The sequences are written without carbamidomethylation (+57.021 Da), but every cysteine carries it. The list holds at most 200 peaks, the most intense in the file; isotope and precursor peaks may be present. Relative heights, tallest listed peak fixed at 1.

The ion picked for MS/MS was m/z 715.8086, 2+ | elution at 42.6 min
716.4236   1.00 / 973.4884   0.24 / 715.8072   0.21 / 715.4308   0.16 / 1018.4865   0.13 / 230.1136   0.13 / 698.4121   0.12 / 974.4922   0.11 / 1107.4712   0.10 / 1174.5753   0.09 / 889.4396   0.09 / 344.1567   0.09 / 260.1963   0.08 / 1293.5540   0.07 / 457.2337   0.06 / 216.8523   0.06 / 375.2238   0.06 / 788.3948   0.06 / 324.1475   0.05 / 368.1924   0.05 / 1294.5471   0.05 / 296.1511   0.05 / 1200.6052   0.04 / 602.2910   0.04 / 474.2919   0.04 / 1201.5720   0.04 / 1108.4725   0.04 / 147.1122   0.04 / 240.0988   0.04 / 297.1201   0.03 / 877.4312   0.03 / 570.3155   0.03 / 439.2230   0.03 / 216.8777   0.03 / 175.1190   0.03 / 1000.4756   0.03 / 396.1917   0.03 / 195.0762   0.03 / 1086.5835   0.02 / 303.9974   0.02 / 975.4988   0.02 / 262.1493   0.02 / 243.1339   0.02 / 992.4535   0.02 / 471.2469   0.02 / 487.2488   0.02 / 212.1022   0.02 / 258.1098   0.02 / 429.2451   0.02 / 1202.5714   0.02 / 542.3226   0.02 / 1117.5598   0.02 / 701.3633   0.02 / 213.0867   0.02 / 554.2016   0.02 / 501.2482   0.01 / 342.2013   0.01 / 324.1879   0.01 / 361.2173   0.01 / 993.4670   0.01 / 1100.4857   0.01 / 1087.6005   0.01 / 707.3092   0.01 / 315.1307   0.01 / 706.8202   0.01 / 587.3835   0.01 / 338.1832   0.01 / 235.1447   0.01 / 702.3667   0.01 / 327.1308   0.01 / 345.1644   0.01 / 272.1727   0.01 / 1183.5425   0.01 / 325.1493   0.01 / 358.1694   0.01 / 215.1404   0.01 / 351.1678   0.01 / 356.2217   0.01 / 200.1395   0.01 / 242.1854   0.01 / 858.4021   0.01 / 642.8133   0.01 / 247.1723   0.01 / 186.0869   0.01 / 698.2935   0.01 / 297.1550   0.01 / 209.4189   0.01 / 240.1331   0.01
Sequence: HWDDCELNVSR
Confidence: secure
Chemical formula: C59H87N19O21S; Error: -1.3 ppm; Intensity explained: 17%; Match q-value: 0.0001; Neutral mass: 1429.603 Da; Residues whose order the peaks leave open: C5-N8
Explained peaks:
y1: 175.1190
y2: 262.1493
a2: 296.1511
a2 isotope: 297.1550
b2: 324.1475
b2 isotope: 325.1493
y3: 361.2173
b4: 554.2016
p-NH3++: 707.3092
p++: 715.8072
y7: 877.4312
y8: 992.4535
y9: 1107.4712
y9 isotope: 1108.4725
y10: 1293.5540
y10 isotope: 1294.5471
Probable co-eluting peptide: EQGVETSVTYYR [z=2] - b2 258.1098, b3 315.1307, y2 338.1832, y3 501.2482, y4 602.2910, y5 701.3633, y6 788.3948, y7 889.4396, y8 1018.4865, y9 1117.5598, y10 1174.5753

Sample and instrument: Taxon: Bos taurus. The sample: material: testes parenchyma. Proteins were proteolysed with trypsin. Instrument = Q Exactive; fragmentation = HCD.